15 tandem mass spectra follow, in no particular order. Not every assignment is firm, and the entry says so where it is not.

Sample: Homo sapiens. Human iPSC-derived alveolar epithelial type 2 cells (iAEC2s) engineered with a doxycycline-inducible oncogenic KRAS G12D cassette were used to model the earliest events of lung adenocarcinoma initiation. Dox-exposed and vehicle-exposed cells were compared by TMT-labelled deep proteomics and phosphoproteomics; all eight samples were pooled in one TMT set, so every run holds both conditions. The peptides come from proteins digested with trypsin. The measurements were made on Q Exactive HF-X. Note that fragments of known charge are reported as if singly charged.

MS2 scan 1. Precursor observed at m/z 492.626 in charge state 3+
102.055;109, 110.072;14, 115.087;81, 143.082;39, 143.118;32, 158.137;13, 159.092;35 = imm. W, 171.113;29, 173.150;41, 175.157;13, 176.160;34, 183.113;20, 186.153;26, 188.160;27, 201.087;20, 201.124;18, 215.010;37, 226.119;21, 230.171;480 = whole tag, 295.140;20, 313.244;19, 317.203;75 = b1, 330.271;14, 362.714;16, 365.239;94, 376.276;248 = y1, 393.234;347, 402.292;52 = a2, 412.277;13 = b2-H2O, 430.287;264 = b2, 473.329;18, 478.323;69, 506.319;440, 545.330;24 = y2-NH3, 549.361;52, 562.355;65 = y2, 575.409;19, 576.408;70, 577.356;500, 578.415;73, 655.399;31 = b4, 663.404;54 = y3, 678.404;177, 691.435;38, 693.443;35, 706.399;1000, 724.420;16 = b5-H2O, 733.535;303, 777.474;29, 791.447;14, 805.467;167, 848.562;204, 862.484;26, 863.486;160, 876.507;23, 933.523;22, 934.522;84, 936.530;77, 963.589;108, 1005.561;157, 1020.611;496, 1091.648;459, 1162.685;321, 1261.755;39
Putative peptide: (tmt)-SIPQSATWK(tmt) - 90%
Backbone bonds with an ion: 6 of 8; Precursor neutral mass: 1474.856 Da; Order not fixed by the main ion series: P3-Q4, S5-A6

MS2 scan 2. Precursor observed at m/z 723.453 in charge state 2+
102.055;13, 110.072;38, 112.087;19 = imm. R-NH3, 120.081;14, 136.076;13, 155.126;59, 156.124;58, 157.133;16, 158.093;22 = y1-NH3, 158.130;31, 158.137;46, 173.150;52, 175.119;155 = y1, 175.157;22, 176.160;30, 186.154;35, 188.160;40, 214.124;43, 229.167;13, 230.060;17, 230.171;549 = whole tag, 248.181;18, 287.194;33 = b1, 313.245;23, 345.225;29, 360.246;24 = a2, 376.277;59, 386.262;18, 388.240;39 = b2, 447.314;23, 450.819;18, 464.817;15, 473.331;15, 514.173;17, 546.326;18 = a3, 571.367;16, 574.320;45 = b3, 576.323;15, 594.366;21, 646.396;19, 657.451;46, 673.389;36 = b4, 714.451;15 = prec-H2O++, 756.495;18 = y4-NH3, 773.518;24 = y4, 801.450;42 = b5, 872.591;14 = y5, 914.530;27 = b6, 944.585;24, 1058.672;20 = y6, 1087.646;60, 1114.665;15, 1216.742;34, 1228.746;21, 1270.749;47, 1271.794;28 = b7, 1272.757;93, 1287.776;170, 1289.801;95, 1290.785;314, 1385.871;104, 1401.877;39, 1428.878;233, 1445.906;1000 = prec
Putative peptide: (tmt)-GTWVQLK(tmt)R - 90%
Backbone bonds with an ion: 7 of 7; Precursor neutral mass: 1444.891 Da; Order not fixed by the main ion series: none

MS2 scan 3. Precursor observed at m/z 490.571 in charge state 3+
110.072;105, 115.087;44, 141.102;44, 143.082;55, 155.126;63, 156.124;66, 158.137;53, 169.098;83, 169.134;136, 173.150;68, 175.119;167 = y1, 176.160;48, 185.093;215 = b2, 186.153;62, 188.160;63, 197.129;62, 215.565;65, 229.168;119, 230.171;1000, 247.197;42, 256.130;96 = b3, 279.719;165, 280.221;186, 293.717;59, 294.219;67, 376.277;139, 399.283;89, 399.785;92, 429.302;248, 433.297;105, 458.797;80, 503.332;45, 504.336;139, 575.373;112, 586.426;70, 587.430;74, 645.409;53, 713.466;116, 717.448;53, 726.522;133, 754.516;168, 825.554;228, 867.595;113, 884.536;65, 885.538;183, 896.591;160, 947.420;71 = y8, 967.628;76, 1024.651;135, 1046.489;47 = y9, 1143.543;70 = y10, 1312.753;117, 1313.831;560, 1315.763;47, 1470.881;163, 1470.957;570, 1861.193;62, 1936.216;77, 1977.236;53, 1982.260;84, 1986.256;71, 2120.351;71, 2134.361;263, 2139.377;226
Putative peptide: (ac)-AAAAPVAADDDERR - 90%
Backbone bonds with an ion: 6 of 13; Precursor neutral mass: 1468.691 Da; Order not fixed by the main ion series: A1-A2, A7-R13

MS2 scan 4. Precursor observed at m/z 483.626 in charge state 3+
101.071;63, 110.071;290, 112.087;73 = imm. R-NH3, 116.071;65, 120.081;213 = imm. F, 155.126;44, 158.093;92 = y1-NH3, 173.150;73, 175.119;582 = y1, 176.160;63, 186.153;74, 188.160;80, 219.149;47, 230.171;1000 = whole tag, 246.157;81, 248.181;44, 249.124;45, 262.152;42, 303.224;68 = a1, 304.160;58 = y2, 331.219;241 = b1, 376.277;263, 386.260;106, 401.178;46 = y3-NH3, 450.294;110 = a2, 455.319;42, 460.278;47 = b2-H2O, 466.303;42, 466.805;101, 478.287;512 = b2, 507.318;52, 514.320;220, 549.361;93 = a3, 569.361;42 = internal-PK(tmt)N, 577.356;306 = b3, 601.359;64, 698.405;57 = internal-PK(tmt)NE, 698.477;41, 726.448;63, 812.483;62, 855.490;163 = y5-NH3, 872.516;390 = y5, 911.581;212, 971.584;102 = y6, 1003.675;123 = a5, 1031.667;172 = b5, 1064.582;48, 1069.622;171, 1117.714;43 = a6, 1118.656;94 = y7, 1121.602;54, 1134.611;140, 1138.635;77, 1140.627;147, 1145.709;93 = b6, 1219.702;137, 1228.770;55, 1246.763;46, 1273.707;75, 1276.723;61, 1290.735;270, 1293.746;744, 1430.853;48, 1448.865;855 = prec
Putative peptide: (tmt)-TFVPK(tmt)NER - 99%
Backbone bonds with an ion: 6 of 7; Precursor neutral mass: 1447.856 Da; Order not fixed by the main ion series: P4-K5

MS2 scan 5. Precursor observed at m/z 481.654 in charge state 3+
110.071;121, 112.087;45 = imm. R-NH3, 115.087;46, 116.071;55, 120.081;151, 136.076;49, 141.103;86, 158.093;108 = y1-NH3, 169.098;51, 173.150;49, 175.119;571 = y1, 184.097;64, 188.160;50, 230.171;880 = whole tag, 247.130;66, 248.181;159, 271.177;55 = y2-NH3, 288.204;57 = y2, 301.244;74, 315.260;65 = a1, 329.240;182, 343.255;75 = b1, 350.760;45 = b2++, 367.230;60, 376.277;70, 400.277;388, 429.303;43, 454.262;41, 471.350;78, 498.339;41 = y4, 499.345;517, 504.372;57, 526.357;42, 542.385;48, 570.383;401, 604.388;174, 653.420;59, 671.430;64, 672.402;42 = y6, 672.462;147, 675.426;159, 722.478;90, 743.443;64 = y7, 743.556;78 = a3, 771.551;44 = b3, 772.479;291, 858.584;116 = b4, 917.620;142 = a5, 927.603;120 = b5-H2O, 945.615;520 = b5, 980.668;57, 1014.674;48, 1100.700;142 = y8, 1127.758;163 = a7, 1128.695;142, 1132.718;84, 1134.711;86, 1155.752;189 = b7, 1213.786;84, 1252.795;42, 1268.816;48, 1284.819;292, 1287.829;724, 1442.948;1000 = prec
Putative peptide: (tmt)-IK(tmt)ASSPLLR - 99%
Backbone bonds with an ion: 7 of 8; Precursor neutral mass: 1441.940 Da; Order not fixed by the main ion series: P6-L7

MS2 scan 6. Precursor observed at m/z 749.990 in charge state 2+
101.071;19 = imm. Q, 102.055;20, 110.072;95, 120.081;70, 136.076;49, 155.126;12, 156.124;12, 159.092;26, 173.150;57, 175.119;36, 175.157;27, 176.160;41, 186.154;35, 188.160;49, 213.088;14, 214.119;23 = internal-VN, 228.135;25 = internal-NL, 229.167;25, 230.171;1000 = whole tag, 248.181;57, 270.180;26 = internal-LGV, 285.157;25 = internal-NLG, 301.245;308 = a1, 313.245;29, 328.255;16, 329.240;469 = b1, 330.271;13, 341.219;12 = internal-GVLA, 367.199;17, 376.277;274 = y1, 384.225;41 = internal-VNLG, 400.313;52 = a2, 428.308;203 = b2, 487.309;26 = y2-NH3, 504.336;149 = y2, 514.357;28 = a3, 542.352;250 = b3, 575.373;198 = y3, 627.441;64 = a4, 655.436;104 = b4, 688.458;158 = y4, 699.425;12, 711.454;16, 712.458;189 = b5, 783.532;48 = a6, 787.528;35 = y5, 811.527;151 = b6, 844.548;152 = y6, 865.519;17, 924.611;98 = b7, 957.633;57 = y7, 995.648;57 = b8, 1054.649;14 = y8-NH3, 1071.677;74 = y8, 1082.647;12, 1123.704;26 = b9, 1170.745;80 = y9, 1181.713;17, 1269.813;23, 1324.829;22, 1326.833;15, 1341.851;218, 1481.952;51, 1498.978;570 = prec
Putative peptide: (tmt)-VVNLGVLAQK(tmt) - 99%
Backbone bonds with an ion: 9 of 9; Precursor neutral mass: 1497.965 Da; Order not fixed by the main ion series: none

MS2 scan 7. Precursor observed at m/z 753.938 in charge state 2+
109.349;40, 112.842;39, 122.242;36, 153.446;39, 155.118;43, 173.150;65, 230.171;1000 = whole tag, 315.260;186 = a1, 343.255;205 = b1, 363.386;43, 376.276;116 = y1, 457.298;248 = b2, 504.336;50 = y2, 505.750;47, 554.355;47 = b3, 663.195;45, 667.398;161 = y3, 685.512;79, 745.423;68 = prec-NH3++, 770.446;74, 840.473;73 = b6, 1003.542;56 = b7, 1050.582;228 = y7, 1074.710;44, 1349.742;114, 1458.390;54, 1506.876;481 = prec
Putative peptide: (tmt)-INPNTAYQK(tmt) - 99%
Backbone bonds with an ion: 6 of 8; Precursor neutral mass: 1505.861 Da; Order not fixed by the main ion series: N4-A6

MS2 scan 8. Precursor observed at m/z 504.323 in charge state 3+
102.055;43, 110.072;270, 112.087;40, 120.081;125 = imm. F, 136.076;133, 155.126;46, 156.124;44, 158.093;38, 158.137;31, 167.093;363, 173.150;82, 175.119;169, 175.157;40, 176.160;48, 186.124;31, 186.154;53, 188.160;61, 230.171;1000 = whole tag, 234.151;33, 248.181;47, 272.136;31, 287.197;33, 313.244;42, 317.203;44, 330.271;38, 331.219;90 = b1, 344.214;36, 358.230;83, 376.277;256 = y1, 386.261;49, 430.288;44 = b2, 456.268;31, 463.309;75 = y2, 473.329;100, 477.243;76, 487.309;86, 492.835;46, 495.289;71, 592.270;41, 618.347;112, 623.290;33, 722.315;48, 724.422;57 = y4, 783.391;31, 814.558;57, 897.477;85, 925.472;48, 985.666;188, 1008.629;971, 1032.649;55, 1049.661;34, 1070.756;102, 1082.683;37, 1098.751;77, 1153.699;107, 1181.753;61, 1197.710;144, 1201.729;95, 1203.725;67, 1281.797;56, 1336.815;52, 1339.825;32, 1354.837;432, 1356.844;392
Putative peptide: (tmt)-TVK(tmt)FNSK(tmt) - 90%
Backbone bonds with an ion: 5 of 6; Precursor neutral mass: 1509.947 Da; Order not fixed by the main ion series: F4-N5

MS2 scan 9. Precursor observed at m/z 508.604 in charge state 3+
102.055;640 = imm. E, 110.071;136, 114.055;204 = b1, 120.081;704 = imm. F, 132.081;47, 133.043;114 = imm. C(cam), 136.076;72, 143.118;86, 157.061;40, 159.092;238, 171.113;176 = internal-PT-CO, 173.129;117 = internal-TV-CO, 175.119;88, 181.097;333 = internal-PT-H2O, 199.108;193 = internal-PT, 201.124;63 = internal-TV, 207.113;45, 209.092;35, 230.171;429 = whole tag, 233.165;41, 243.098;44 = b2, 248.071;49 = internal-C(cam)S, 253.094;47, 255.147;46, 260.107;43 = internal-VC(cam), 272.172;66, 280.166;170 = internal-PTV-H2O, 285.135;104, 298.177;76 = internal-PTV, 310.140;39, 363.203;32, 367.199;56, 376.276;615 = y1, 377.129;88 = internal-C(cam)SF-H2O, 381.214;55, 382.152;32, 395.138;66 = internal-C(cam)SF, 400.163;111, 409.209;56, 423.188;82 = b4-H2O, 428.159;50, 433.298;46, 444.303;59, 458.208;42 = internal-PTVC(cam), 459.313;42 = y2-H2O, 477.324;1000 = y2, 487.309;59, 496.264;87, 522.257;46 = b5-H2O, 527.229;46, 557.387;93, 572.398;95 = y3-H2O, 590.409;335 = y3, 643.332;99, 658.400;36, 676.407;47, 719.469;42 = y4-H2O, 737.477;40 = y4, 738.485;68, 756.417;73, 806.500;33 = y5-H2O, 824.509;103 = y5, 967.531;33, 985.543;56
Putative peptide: (ac)-AEPTVC(cam)SFLTK(tmt) - 99%
Backbone bonds with an ion: 7 of 10; Precursor neutral mass: 1522.790 Da; Order not fixed by the main ion series: P3-C6

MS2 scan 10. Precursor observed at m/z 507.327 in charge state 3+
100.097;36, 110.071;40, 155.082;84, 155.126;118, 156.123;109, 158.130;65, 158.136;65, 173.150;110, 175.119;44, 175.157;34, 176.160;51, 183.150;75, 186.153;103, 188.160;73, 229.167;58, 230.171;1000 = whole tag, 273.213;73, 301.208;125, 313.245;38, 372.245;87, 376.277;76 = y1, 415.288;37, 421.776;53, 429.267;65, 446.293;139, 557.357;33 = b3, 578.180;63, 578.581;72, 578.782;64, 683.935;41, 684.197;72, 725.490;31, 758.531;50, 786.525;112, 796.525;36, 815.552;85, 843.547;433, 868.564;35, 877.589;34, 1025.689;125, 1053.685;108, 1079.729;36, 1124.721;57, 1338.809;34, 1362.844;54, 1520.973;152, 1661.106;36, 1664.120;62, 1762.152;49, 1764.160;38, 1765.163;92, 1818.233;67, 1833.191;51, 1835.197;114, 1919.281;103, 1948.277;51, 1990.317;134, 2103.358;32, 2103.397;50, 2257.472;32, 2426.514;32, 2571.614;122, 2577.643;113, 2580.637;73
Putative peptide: (tmt)-VLDTEK(tmt)K(tmt) - 45%
Precursor neutral mass: 1518.959 Da

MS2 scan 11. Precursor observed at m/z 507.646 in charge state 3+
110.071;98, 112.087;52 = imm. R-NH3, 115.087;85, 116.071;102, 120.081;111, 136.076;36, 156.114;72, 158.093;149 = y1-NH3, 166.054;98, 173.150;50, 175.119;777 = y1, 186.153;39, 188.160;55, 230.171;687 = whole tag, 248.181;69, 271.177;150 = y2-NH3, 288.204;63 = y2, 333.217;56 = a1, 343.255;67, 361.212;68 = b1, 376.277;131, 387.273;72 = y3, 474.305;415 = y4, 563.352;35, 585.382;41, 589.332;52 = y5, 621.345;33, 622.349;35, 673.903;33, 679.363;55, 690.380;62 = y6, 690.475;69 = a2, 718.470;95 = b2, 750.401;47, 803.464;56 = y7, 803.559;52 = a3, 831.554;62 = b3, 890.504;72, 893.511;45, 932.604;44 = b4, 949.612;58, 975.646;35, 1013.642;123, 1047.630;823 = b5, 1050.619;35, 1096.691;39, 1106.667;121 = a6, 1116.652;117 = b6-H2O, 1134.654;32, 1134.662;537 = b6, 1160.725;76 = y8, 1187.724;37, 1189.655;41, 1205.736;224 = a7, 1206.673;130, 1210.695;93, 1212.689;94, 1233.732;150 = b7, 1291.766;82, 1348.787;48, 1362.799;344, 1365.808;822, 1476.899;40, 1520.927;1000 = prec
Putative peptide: (tmt)-MK(tmt)LTDSVLR - 99%
Backbone bonds with an ion: 8 of 8; Precursor neutral mass: 1519.916 Da; Order not fixed by the main ion series: none

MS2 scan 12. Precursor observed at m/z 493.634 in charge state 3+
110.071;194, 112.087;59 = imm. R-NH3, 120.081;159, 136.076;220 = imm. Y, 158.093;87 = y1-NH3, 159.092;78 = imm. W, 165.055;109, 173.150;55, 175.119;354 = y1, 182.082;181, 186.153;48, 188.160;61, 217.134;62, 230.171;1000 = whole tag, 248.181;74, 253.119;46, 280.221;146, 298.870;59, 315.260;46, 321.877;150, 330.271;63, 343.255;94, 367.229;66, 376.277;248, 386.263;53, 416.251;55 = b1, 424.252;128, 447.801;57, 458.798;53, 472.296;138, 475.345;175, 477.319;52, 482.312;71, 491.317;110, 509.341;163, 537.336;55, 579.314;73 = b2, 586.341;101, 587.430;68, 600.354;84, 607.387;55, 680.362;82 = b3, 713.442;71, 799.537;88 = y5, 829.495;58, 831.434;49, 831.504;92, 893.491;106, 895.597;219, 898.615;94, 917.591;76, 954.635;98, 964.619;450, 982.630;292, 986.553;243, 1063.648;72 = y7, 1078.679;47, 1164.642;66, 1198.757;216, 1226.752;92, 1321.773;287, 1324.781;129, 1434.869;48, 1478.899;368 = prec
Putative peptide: (tmt)-WYTPIK(tmt)GR - 90%
Backbone bonds with an ion: 4 of 7; Precursor neutral mass: 1477.880 Da; Order not fixed by the main ion series: P4-G7

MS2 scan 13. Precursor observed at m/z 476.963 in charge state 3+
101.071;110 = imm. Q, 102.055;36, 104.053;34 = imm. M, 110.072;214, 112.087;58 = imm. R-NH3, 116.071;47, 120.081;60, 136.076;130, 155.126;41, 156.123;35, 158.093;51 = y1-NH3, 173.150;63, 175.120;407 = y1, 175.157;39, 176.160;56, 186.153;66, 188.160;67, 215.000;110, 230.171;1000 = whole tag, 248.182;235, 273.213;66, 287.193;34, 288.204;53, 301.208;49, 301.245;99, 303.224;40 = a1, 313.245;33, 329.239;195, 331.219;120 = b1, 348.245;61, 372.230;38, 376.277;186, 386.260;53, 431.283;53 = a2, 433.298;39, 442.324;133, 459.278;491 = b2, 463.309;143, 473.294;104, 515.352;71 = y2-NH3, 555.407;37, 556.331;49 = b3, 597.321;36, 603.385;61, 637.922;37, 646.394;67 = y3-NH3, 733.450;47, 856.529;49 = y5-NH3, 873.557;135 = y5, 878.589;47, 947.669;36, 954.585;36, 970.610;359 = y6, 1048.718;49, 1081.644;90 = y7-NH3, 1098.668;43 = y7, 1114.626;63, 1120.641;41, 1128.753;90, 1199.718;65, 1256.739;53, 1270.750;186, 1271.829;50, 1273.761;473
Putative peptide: (tmt)-TQPPLMK(tmt)R - 70%
Precursor neutral mass: 1427.867 Da

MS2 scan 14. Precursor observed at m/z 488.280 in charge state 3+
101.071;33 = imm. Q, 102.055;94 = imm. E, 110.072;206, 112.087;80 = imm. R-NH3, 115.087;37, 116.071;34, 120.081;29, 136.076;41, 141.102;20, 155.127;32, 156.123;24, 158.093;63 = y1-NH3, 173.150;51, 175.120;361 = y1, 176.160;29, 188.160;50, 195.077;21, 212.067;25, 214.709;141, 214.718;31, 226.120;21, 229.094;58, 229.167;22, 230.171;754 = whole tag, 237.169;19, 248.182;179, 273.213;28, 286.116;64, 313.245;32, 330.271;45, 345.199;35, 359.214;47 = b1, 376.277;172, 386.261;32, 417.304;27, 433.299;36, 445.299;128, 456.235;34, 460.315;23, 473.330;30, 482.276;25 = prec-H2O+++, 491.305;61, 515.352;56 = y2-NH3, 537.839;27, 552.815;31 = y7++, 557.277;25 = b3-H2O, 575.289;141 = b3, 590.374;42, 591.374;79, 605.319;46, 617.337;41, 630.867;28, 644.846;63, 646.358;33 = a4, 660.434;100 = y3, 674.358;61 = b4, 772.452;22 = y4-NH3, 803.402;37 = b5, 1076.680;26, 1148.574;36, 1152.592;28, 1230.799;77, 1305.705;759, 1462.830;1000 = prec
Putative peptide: (tmt)-EESVEQK(tmt)R - 75%
Precursor neutral mass: 1461.818 Da

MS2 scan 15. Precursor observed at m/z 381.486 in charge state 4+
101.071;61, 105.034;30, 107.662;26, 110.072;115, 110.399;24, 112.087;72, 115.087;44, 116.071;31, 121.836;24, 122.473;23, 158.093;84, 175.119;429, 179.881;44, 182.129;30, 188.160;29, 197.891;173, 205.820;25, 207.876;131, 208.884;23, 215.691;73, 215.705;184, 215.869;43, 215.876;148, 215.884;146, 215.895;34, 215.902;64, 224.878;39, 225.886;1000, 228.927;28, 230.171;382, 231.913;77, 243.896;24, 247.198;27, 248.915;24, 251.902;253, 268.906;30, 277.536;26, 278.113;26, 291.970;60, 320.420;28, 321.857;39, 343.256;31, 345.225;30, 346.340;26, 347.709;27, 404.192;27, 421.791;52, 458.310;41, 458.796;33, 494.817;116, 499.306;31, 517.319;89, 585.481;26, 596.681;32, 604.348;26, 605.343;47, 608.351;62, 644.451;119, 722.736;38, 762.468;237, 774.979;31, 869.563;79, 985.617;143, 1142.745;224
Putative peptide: unknown
Precursor neutral mass: 1521.915 Da